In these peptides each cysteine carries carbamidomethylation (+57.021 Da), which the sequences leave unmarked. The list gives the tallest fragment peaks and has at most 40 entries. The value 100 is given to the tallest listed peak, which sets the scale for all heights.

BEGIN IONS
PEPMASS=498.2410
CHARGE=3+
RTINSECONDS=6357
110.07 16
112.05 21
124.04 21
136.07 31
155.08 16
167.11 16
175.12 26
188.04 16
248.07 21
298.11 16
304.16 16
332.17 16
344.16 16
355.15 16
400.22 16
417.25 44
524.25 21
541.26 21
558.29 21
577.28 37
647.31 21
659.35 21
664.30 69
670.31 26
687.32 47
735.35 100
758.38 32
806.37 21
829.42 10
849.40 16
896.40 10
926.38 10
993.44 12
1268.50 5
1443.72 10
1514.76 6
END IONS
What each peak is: 175.12 [y(1) +R], 304.16 [y(2) +E], 417.25 [y(3) +L], 577.28 [y(4) +C], 664.30 [y(5) +S], 735.35 [y(6) +A], 806.37 [y(7) +A], 558.29 [b(5)], 687.32 [b(6) +E], 344.16 [b(6)^2+], 758.38 [b(7) +A], 829.42 [b(8) +A], 400.22 [y(3)-NH3], 647.31 [y(5)-NH3], 541.26 [b(5)-NH3], 670.31 [b(6)-NH3], 248.07 [SC internal]
Call: KVDTNEAASCLER (prob. 99%)
Formula: C59H101N19O24S | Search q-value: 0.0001 | Residues whose order the peaks leave open: K1-N5

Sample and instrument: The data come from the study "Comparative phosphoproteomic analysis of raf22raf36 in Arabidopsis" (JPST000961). The sample was sourced from Arabidopsis thaliana. Cleavage enzyme: trypsin. Data acquired on TripleTOF 5600.